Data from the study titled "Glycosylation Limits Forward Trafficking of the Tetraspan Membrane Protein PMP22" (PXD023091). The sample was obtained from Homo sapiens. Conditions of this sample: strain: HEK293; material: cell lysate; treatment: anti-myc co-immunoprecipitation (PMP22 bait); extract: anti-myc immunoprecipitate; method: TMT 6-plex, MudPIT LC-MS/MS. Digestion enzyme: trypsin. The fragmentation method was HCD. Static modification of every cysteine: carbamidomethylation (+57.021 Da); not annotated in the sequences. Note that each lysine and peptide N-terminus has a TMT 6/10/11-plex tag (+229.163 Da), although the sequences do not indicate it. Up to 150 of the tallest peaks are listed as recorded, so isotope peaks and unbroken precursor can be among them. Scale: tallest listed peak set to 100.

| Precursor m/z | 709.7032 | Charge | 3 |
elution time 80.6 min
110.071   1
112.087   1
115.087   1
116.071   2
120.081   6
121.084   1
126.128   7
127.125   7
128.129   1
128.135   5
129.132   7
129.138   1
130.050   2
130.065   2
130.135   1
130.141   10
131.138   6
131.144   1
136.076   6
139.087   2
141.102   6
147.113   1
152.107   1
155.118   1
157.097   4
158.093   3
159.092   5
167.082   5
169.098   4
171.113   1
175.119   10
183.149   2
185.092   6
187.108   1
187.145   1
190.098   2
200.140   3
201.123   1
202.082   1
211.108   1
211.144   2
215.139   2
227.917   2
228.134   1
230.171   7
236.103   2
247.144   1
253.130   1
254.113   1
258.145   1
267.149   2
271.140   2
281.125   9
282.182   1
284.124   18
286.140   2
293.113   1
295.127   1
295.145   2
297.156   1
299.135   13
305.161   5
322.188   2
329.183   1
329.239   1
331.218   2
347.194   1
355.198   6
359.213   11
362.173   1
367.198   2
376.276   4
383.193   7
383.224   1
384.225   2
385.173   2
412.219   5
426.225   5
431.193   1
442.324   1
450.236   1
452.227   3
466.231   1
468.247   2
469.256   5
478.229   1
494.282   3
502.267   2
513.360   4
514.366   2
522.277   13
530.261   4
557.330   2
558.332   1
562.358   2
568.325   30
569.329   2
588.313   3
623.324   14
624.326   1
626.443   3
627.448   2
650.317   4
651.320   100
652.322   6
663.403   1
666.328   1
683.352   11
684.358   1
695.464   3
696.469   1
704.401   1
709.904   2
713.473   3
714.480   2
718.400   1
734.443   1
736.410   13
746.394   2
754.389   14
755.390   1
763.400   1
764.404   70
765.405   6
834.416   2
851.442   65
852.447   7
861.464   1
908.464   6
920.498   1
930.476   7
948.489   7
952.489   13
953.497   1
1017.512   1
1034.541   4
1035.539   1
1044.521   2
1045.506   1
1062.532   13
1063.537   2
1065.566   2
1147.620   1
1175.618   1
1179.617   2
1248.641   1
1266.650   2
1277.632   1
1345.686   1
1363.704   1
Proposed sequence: EYEIPSNLTPADVFFR
Chance of being right: 0.99
Modified residues: only the fixed ones
Calculated monoisotopic mass: 2126.0887 Da
Share of listed intensity explained: 85%
Bond coverage: 15 of 15
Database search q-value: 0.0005
Taxon: Homo sapiens
Observed mass: 2126.088 Da
Residues whose order the peaks leave open: none
Assigned peaks: {"651.320": "b3", "764.404": "b4", "851.442": "y7", "568.325": "y4", "284.124": "int. PAD", "623.324": "a3", "754.389": "y6", "736.410": "a4", "1062.532": "b7", "952.489": "y8", "522.277": "b2", "299.135": "int. PSN", "359.213": "b1", "683.352": "y5", "175.119": "y1", "130.141": "tag reporter", "281.125": "int. PSN-18", "852.447": "y7 isotope", "129.132": "tag reporter", "948.489": "b6", "126.128": "tag reporter", "383.193": "int. PADV", "127.125": "tag reporter", "930.476": "b6-18", "230.171": "intact tag", "185.092": "int. PS", "120.081": "immonium F", "652.322": "b3 isotope", "141.102": "int. PA-28", "136.076": "immonium Y", "765.405": "b4 isotope", "131.138": "tag reporter", "305.161": "y2-17", "469.256": "y3", "128.135": "tag reporter", "412.219": "int. IPSN", "167.082": "int. PS-18", "426.225": "y7^2", "157.097": "int. PS-28", "1034.541": "a7", "169.098": "int. PA", "530.261": "int. PADVF", "452.227": "y3-17", "158.093": "y1-17", "200.140": "int. NL-28", "494.282": "a2", "834.416": "y7-17", "215.139": "int. LT", "1266.650": "y11", "746.394": "b4-18", "286.140": "int. ADV", "1044.521": "b7-18", "1063.537": "b7 isotope", "267.149": "int. FF-28", "1065.566": "y9", "1179.617": "y10", "322.188": "y2", "183.149": "int. IP-28", "385.173": "int. TPAD", "295.145": "int. FF", "569.329": "y4 isotope", "331.218": "a1", "211.144": "int. IP", "1248.641": "y11-18", "861.464": "b5", "666.328": "y5-17", "1363.704": "y12", "228.134": "int. NL", "920.498": "a6", "1175.618": "b8", "684.358": "y5 isotope", "1045.506": "b7-17", "953.497": "y8 isotope", "130.135": "tag reporter", "129.138": "tag reporter", "755.390": "y6 isotope", "247.144": "int. VF", "121.084": "immonium F isotope", "1035.539": "a7 isotope", "362.173": "int. DVF", "293.113": "int. YE", "329.183": "int. NLT", "187.145": "int. LT-28", "1147.620": "a8", "202.082": "int. SN", "128.129": "tag reporter", "112.087": "immonium R-17", "624.326": "a3 isotope", "131.144": "tag reporter", "1345.686": "y12-18"}